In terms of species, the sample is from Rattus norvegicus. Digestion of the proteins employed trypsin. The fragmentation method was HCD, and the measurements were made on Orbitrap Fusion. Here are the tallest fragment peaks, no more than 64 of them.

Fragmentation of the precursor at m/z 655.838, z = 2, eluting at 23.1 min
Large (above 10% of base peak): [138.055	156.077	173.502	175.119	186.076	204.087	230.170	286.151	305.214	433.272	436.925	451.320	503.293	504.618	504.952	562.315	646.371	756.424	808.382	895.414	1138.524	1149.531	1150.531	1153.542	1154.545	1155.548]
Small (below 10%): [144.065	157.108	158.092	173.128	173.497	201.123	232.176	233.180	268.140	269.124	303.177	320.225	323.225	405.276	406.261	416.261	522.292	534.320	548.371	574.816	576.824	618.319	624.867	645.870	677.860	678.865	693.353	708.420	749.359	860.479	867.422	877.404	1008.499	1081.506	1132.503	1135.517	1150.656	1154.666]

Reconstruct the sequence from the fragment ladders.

The precursor appears at m/z 655.838 with charge 2+; its neutral mass is 1309.661 Da.

y ions read from the C-terminal end; the starting point is water plus a proton (19.018):
y1 175.119: +156.101 = R
y2 303.177: +128.058 = Q
y3 416.261: +113.084 = L/I
y4 503.293: +87.032 = S
y5 618.319: +115.026 = D
y6 749.359: +131.040 = M
Remaining mass between the last y ion and MH+: 561.31 = a gap that fits A + W, or C(+57.02) + P, or E + Q, after taking off the terminal +304.21 (order open)

b series from the N-terminal end, starting value H+ (1.007):
b1 433.272: +432.265 = Q with the terminal +304.21
b2 562.315: +129.043 = E
b3 693.353: +131.038 = M
b4 808.382: +115.029 = D
b5 895.414: +87.032 = S
b6 1008.499: +113.085 = L/I
The whole peptide (MH+ - H2O) lies 284.16 above the last b ion, matching a gap that fits Q + R (order open)

The matched peptide reads [TMTpro]-QEMDSLQR and has a calculated mass of 1309.662 Da. The steps do not tell L from I, so the letters chosen there are not shown by the ladders.

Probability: 99%
Explained peaks:
y1-H2O	157.108
y1-NH3	158.092
y1	175.119
y2-NH3	286.151
y2	303.177
whole tag	305.214
a1	405.276
y3	416.261
b1	433.272
y4	503.293
a2	534.320
b2	562.315
y5	618.319
b3	693.353
y6	749.359
b4	808.382
a5	867.422
b5-H2O	877.404
b5	895.414
b6	1008.499